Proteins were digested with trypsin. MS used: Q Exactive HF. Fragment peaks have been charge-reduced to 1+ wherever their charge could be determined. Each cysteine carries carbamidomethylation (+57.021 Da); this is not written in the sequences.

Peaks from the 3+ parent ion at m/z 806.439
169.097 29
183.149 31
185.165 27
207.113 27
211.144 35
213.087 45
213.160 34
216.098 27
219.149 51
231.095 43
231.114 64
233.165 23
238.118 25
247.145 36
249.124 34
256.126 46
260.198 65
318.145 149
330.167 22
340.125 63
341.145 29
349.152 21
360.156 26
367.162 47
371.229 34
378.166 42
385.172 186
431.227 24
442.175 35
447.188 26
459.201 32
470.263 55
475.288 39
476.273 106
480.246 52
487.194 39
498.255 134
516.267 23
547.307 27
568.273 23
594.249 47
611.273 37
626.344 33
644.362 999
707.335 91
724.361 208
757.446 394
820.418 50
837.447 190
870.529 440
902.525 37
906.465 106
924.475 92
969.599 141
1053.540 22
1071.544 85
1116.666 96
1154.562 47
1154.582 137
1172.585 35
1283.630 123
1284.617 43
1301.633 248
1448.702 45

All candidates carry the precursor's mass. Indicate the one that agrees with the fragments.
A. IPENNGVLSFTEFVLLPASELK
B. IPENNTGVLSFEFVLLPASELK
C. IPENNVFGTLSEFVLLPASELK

It is A, IPENNGVLSFTEFVLLPASELK.

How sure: 0.98
Fragment ions: PA internal (169.097), a2 (183.149), VL-CO internal (185.165), b2 (211.144), TE-H2O internal (213.087), VL internal (213.160), FV-CO internal (219.149), TE internal (231.095), FT-H2O internal (231.114), FV internal (247.145), FT internal (249.124), y2 (260.198), SEL internal (330.167), PEN internal (341.145), FTE-H2O internal (360.156), y3-H2O (371.229), FTE internal (378.166), PASE internal (385.172), y4 (476.273), PASEL internal (498.255), y5 (547.307), b5 (568.273), y6-H2O (626.344), y6 (644.362), b7-NH3 (707.335), b7 (724.361), y7 (757.446), b8-NH3 (820.418), b8 (837.447), y8 (870.529), b9-H2O (906.465), b9 (924.475), y9 (969.599), b10-H2O (1053.540), b10 (1071.544), y10 (1116.666), b11-H2O (1154.582), b11 (1172.585), b12-H2O (1283.630), b12-NH3 (1284.617), b12 (1301.633), b13 (1448.702)